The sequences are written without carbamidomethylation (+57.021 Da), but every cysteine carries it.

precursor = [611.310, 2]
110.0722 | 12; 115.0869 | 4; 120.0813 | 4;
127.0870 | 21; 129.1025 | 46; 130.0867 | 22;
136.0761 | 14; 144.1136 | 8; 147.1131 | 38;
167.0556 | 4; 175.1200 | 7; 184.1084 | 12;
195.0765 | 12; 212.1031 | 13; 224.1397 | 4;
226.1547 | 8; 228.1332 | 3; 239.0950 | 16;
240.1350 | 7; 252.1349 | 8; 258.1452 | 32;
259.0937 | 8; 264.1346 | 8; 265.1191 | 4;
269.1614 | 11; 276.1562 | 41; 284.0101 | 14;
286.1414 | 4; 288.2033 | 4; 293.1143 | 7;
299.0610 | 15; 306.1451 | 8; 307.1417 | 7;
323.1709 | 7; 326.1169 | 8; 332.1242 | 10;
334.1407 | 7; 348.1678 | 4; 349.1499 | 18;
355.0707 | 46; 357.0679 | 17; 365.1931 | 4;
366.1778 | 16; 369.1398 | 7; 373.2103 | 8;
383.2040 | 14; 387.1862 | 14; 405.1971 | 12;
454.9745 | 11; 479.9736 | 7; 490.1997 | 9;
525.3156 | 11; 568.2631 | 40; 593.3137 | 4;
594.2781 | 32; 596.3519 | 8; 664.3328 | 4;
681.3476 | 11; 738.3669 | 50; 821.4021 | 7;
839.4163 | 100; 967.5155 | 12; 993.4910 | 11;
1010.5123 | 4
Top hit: NPK(+43.01)TGIYEEK (tentative); else (+43.01)-NPKTGIYEEK (tentative)
Source protein: Calnexin (CANX, P27824) | Precursor neutral mass: 1220.605 Da
Peak annotations, assuming the first:
ion	m/z
y1-H2O	129.1025
y1-NH3	130.0867
Y immonium	136.0761
y1	147.1131
a2	184.1084
b2-NH3	195.0765
b2	212.1031
y2-H2O	258.1452
internal EE	259.0937
internal YE-CO	265.1191
internal PK(+43.01)	269.1614
y2	276.1562
internal YE	293.1143
b3-H2O	365.1931
b3-NH3	366.1778
b3	383.2040
y3-H2O	387.1862
y3	405.1971
y4	568.2631
y5	681.3476
y6	738.3669
y7-H2O	821.4021
y7	839.4163
y8-NH3	993.4910
y8	1010.5123

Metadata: The sample derives from Homo sapiens. Sample details: strain: HEK293T; material: cells; method: Q Exactive, data-dependent MS/MS. The protein sample was treated with trypsin for digestion. Frag. method: HCD.